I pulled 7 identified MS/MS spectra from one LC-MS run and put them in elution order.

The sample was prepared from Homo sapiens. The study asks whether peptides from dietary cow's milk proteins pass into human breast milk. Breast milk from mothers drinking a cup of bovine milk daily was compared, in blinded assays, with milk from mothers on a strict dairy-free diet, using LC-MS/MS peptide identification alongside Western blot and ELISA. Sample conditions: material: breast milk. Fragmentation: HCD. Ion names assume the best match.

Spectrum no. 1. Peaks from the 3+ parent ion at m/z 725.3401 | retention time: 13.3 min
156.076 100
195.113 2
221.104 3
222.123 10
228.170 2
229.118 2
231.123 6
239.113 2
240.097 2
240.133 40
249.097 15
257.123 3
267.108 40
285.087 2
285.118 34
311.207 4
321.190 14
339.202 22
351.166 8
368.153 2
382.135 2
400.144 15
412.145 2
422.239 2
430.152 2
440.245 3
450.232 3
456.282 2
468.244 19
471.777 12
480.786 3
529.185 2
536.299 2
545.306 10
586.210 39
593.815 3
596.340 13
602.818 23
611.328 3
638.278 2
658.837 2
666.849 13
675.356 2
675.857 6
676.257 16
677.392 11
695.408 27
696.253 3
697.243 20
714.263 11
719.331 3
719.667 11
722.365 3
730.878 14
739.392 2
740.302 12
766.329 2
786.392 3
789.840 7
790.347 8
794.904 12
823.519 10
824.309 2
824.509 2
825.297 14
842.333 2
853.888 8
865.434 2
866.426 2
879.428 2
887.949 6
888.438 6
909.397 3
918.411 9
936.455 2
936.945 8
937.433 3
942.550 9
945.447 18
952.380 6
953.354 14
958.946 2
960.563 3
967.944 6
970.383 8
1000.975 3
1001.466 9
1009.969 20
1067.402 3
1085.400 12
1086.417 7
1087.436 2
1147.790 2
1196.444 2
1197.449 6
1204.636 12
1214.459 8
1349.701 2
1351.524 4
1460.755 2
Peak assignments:
y1: 156.076
y2: 285.118
y3: 400.144
y4: 529.185
y5: 586.210
y6: 714.263
y7: 842.333
y8: 970.383
y9: 1085.400
y10: 1214.459
y11: 1351.524
y11++: 676.257
y12++: 740.302
y13++: 789.840
y14++: 853.888
y15++: 918.411
y16++: 967.944
b2: 240.133
b3: 339.202
b4: 468.244
b5: 596.340
b6: 695.408
b8: 960.563
b8++: 480.786
b9++: 545.306
b10: 1204.636
b10++: 602.818
b11++: 666.849
b12: 1460.755
b12++: 730.878
b13++: 794.904
b15++: 887.949
b16++: 945.447
b17++: 1009.969
y2-H2O: 267.108
y3-H2O: 382.135
y6-H2O: 696.253
y6-NH3: 697.243
y7-H2O: 824.309
y7-NH3: 825.297
y8-H2O: 952.380
y8-NH3: 953.354
y9-H2O: 1067.402
y10-H2O: 1196.444
y15-H2O++: 909.397
y16-H2O++: 958.946
b2-H2O: 222.123
b3-H2O: 321.190
b4-H2O: 450.232
b6-H2O: 677.392
b8-H2O: 942.550
b8-H2O++: 471.777
b9-H2O++: 536.299
b10-H2O++: 593.815
b12-NH3++: 722.365
b13-NH3++: 786.392
b15-NH3++: 879.428
b16-H2O++: 936.455
b16-NH3++: 936.945
b17-H2O++: 1000.975
b17-NH3++: 1001.466
a3: 311.207
prec-H2O+++: 719.331
prec-NH3+++: 719.667
KV internal: 228.170
VE internal: 229.118
QQ internal: 257.123
QGED internal: 430.152
VEKV internal: 456.282
y13++ isotope: 790.347
ID: (pyro)-QKVEKVKHEDQQQGEDEH [0.99]
Protein match: Beta-casein (CSN2, P05814)
Measured neutral mass: 2172.998 Da

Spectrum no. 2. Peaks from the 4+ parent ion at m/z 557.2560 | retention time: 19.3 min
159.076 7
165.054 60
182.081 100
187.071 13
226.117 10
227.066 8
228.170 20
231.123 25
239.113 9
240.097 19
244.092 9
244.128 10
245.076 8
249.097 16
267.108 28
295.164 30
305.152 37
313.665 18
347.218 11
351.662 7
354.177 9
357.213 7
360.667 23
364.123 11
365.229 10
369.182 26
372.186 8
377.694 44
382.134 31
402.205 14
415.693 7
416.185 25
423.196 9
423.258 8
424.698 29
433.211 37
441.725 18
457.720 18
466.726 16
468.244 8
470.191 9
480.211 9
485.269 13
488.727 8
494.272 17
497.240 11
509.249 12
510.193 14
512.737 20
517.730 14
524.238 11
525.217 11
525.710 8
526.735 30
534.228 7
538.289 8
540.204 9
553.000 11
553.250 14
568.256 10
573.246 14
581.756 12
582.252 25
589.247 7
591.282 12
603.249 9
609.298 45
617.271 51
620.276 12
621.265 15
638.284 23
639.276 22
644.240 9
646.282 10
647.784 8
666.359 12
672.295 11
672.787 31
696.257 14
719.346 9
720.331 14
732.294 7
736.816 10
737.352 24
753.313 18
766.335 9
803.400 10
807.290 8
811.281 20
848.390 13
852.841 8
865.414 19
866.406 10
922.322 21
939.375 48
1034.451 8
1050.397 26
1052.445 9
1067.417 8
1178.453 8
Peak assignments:
y1: 182.081
y2: 295.164
y3: 423.258
y4: 538.289
y6: 803.400
y6++: 402.205
y7++: 466.726
y8++: 524.238
y10++: 617.271
y15+++: 621.265
b2: 228.170
b3: 365.229
b4: 494.272
b5: 609.298
b5++: 305.152
b6: 737.352
b6++: 369.182
b7: 865.414
b7++: 433.211
b8++: 497.240
b11++: 647.784
y7-H2O++: 457.720
y11-H2O++: 672.295
y11-NH3++: 672.787
y12-NH3++: 736.816
b3-H2O: 347.218
b5-H2O: 591.282
b6-H2O: 719.346
b6-NH3: 720.331
b6-NH3++: 360.667
b7-NH3: 848.390
b7-NH3++: 424.698
b8-NH3++: 488.727
b10-NH3++: 581.756
b11-NH3++: 639.276
prec-NH3++++: 553.000
GE-CO internal: 159.076
GE internal: 187.071
ED-H2O internal: 227.066
HE-CO internal: 239.113
DQ internal: 244.092
DK internal: 244.128
ED internal: 245.076
HE-H2O internal: 249.097
HE internal: 267.108
DKI internal: 357.213
HED-H2O internal: 364.123
QDK internal: 372.186
HED internal: 382.134
QDKI internal: 485.269
HEDQ internal: 510.193
prec-NH3++++ isotope: 553.250
ID: VKHEDQQQGEDEHQDKIY [0.99]
Protein match: Beta-casein (CSN2, P05814)
Measured neutral mass: 2224.995 Da

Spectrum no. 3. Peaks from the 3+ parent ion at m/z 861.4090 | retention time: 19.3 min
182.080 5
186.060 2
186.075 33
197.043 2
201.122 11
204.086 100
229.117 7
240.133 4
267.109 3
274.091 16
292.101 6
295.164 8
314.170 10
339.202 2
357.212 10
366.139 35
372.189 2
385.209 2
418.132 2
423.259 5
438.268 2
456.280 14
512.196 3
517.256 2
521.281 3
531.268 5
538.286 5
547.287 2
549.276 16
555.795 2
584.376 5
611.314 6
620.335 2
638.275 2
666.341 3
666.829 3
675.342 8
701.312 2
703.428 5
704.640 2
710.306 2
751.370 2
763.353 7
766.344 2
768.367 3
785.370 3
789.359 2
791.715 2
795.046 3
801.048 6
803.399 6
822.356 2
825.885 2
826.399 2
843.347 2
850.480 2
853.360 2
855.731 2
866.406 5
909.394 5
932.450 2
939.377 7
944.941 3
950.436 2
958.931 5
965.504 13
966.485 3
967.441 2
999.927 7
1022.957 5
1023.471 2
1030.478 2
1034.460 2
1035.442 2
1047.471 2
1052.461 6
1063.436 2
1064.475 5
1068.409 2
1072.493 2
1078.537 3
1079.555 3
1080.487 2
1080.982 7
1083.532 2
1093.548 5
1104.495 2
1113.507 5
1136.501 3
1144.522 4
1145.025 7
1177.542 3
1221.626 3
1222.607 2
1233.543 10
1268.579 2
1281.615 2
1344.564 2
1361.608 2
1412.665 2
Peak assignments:
y1: 182.080
y2: 295.164
y3: 423.259
y4: 538.286
y5: 666.341
y6: 803.399
y7: 932.450
y8: 1047.471
y10: 1233.543
y11: 1361.608
y16++: 999.927
y18++: 1113.507
y19++: 1177.542
y19+++: 785.370
b2: 229.117
b3: 357.212
b4: 456.280
b5: 584.376
b7: 850.480
b8: 965.504
b9: 1093.548
b9++: 547.287
b10: 1221.626
b10++: 611.314
b11++: 675.342
b13++: 768.367
b14++: 825.885
b16++: 958.931
b17++: 1022.957
b18++: 1080.487
b19++: 1144.522
y11-NH3: 1344.564
y18-H2O++: 1104.495
b3-H2O: 339.202
b4-H2O: 438.268
b6-H2O: 703.428
b11-NH3++: 666.829
b16-NH3++: 950.436
a2: 201.122
prec-NH3+++: 855.731
QDK internal: 372.189
b19++ isotope: 1145.025
ID: VEKVKHEDQQQGEDEHQDKIY [0.99]
Protein match: Beta-casein (CSN2, P05814)
Measured neutral mass: 2581.205 Da

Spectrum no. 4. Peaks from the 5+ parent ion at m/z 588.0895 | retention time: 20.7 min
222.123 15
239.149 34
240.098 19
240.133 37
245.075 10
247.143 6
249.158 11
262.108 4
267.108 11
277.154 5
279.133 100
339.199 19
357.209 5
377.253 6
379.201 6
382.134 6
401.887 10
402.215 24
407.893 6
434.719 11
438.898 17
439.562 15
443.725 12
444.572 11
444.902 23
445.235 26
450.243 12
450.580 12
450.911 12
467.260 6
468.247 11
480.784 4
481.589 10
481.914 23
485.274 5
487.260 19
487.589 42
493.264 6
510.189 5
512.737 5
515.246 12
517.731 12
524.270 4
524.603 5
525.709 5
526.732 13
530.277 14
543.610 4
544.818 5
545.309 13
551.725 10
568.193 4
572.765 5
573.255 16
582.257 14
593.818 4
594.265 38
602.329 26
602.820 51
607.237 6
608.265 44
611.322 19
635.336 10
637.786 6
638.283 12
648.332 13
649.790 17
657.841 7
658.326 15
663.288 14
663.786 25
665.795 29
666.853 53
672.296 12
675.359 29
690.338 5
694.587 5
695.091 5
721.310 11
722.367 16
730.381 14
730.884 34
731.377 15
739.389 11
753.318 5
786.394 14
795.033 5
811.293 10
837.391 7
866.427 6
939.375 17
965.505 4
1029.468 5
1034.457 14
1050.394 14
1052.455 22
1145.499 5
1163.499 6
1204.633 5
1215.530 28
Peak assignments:
y2: 279.133
y5: 635.336
y8++: 515.246
y9++: 572.765
y11++: 665.795
b4: 485.274
b10++: 611.322
b10+++: 407.893
b11++: 675.359
b11+++: 450.580
b12++: 739.389
b12+++: 493.264
y12-NH3++: 721.310
b2-H2O: 239.149
b2-NH3: 240.133
b3-NH3: 339.199
b4-H2O: 467.260
b4-NH3: 468.247
b8-NH3++: 480.784
b9-H2O++: 544.818
b9-NH3++: 545.309
b10-NH3: 1204.633
b10-H2O++: 602.329
b10-NH3++: 602.820
b11-NH3++: 666.853
b12-H2O++: 730.381
b12-NH3++: 730.884
KVE internal: 357.209
HED internal: 382.134
HEDQ internal: 510.189
b11+++ isotope: 450.911
ID: QKVEKVKHEDQQQGEDEHQDKIYP with an M+1 precursor [0.90]
Protein match: Beta-casein (CSN2, P05814)
Measured neutral mass: 2935.411 Da (M+1 peak)

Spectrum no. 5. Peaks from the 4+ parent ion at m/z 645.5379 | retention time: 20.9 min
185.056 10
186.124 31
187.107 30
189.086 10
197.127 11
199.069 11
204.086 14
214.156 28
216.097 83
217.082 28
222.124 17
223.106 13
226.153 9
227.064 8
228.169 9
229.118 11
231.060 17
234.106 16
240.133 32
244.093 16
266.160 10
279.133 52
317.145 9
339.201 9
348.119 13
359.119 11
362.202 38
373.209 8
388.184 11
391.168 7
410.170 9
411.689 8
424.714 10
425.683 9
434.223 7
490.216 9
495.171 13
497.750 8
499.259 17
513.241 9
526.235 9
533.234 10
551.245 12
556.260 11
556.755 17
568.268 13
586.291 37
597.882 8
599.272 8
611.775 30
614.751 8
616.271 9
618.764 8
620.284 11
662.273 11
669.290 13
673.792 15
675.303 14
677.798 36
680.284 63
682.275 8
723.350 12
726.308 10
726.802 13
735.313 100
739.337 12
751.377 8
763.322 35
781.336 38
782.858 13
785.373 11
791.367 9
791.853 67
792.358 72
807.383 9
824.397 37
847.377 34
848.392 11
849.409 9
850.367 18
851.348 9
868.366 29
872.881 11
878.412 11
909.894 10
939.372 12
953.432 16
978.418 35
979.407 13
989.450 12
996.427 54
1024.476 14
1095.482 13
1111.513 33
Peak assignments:
y2: 234.106
y3: 362.202
y4: 499.259
y5: 586.291
y6: 723.350
y7: 824.397
y8: 953.432
y9: 1024.476
y10: 1111.513
y10++: 556.260
y11++: 620.284
y12++: 677.798
y13++: 735.313
y14++: 791.853
b2: 186.124
b4: 388.184
b5: 551.245
b6: 680.284
b7: 781.336
b7++: 391.168
b8: 868.366
b9: 996.427
y2-H2O: 216.097
y2-NH3: 217.082
y7-NH3: 807.383
y11-NH3++: 611.775
y12-NH3++: 669.290
y13-H2O++: 726.308
y13-NH3++: 726.802
y14-H2O++: 782.858
y15-NH3++: 847.377
b5-H2O: 533.234
b6-H2O: 662.273
b7-H2O: 763.322
b8-H2O: 850.367
b8-NH3: 851.348
b8-H2O++: 425.683
b9-H2O: 978.418
b9-NH3: 979.407
TS internal: 189.086
LD internal: 229.118
DD internal: 231.060
DQ internal: 244.093
HK internal: 266.160
TSQ internal: 317.145
DDQ internal: 359.119
DSYE internal: 495.171
y14++ isotope: 792.358
ID: GKDSYETSQLDDQSAETHSHKQS with an M+1 precursor [0.90]
Protein match: Osteopontin (SPP1, P10451)
Measured neutral mass: 2578.122 Da (M+1 peak)

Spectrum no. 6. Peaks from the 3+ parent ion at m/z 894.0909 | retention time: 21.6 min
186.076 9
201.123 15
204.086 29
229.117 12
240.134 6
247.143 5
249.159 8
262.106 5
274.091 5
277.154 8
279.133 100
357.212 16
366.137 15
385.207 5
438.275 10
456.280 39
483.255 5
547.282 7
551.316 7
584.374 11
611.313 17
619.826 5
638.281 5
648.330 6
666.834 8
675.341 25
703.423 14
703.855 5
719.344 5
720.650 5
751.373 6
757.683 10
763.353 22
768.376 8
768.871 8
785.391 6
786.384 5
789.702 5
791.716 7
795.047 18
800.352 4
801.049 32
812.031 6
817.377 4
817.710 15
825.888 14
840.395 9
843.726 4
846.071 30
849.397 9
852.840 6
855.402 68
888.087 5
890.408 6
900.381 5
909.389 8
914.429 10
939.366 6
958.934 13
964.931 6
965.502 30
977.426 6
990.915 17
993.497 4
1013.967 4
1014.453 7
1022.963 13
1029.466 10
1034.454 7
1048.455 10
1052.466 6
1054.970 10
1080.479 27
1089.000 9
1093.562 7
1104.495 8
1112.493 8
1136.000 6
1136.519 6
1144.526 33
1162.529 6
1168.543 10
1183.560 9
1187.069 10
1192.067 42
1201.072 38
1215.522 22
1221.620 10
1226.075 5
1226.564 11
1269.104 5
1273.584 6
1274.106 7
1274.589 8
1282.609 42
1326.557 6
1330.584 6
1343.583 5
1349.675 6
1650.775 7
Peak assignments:
y2: 279.133
y9: 1144.526
y11: 1330.584
y17++: 1048.455
y18++: 1112.493
y20++: 1226.075
b2: 229.117
b3: 357.212
b4: 456.280
b5: 584.374
b8: 965.502
b8++: 483.255
b9: 1093.562
b9++: 547.282
b10: 1221.620
b10++: 611.313
b11: 1349.675
b11++: 675.341
b12++: 703.855
b13++: 768.376
b14: 1650.775
b14++: 825.888
b15++: 890.408
b16++: 958.934
b17++: 1022.963
b18++: 1080.479
b20++: 1201.072
b21++: 1282.609
b4-H2O: 438.275
b6-H2O: 703.423
b11-NH3++: 666.834
b14-NH3++: 817.377
b17-H2O++: 1013.967
b17-NH3++: 1014.453
b20-H2O++: 1192.067
a2: 201.123
prec-NH3+++: 888.087
IY-CO internal: 249.159
IY internal: 277.154
b13++ isotope: 768.871
ID: VEKVKHEDQQQGEDEHQDKIYP with an M+1 precursor [0.90]
Protein match: Beta-casein (CSN2, P05814)
Measured neutral mass: 2679.251 Da (M+1 peak)

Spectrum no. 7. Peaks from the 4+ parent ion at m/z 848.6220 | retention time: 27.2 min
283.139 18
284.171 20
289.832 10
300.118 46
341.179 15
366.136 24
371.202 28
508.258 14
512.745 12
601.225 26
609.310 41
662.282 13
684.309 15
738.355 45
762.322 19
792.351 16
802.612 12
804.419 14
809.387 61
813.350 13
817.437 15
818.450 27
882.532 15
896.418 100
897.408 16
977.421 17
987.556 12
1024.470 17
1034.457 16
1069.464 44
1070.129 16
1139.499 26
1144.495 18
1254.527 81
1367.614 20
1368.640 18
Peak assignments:
y2: 284.171
y3: 371.202
y4: 508.258
y5: 609.310
y6: 738.355
y7: 809.387
y8: 896.418
y9: 1024.470
y9++: 512.745
y10: 1139.499
y11: 1254.527
y12: 1367.614
y12++: 684.309
b3: 283.139
b19++: 1069.464
y7-NH3: 792.351
y20-H2O++: 1144.495
PSD internal: 300.118
PSDWD internal: 601.225
ID: NAPSDWDSRGKDSYETSQLDDQSAETHSHK [0.90]
Protein match: Osteopontin (SPP1, P10451)
Measured neutral mass: 3390.459 Da